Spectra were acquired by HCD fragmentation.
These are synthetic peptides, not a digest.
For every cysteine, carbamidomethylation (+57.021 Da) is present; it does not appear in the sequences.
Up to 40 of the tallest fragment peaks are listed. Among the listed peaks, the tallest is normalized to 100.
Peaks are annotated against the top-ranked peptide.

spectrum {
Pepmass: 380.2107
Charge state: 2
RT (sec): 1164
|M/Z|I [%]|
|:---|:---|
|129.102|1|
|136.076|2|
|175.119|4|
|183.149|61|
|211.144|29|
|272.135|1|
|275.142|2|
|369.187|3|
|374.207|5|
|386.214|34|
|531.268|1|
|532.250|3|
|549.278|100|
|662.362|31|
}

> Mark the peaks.
y4 = 549.278; a2 = 183.149; y3 = 386.214; y5 = 662.362; b2 = 211.144; b3 = 374.207; y1 = 175.119; y4-NH3 = 532.250; y3-NH3 = 369.187; imm Y = 136.076; y4²⁺ = 275.142; y4-H2O = 531.268; y2-NH3 = 272.135

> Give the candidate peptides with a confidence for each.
{"PIYPNR": "95%"}

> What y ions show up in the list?
y1, y3, y4 and y5.

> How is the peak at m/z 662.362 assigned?
Identity of m/z 662.362: y5 - the last 5 residues (IYPNR), charge 1+.